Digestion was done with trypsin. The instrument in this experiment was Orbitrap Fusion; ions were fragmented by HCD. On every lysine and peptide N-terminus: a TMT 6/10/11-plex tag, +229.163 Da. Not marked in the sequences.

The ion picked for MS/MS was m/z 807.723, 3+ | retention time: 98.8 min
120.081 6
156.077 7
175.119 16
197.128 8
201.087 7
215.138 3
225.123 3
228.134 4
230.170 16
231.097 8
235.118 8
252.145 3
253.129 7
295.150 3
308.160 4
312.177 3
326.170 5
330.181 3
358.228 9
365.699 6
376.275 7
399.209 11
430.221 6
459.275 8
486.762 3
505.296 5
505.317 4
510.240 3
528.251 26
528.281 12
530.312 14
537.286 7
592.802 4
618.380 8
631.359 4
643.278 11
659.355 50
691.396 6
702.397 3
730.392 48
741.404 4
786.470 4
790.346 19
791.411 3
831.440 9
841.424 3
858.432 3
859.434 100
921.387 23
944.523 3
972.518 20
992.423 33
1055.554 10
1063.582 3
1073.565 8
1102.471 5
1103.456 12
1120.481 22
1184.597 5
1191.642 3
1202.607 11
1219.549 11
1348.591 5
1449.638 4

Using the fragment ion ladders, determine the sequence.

The 3+ precursor at m/z 807.723 corresponds to a neutral mass of 2420.147 Da.

y fragments, read from the C-terminus, starting with one water and one proton (19.018):
y1 175.119: +156.101 = R
y2 312.177: +137.058 = H
y3 399.209: +87.032 = S
y4 528.251: +129.042 = E
y5 643.278: +115.027 = D
y6 790.346: +147.068 = F
y7 921.387: +131.041 = M
y8 992.423: +71.036 = A
y9 1120.481: +128.058 = Q
y10 1219.549: +99.068 = V
y11 1348.591: +129.042 = E
y12 1449.638: +101.047 = T
From the last y ion to the whole peptide (MH+): 971.52 = an unassigned stretch

b series (read from the N-terminus; start 1.007, a proton):
b1 358.228: +357.221 = Q with the terminal +229.16
b2 459.275: +101.047 = T
b3 530.312: +71.037 = A
b4 659.355: +129.043 = E
b5 730.392: +71.037 = A
b6 859.434: +129.042 = E
b7 972.518: +113.084 = L/I
b8 1073.565: +101.047 = T
b9 1202.607: +129.042 = E

Match: QTAEAELTEVQAMFDESHR, calculated mass 2420.148 Da. These steps cannot tell L from I.

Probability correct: 99%
Explained peaks:
175.119,y1
312.177,y2
399.209,y3
528.251,y4
643.278,y5
790.346,y6
921.387,y7
992.423,y8
1120.481,y9
1219.549,y10
1348.591,y11
1449.638,y12
358.228,b1
459.275,b2
530.312,b3
659.355,b4
730.392,b5
859.434,b6
972.518,b7
1073.565,b8
1202.607,b9
295.150,y2-NH3
510.240,y4-H2O
1102.471,y9-H2O
1103.456,y9-NH3
841.424,b6-H2O
1055.554,b8-H2O
1184.597,b9-H2O
631.359,a4
702.397,a5
831.440,a6
944.523,a7
197.128,internal LT-H2O
201.087,internal AE
215.138,internal LT
228.134,internal VQ
231.097,internal TE
120.081,immonium F
230.170,cleaved tag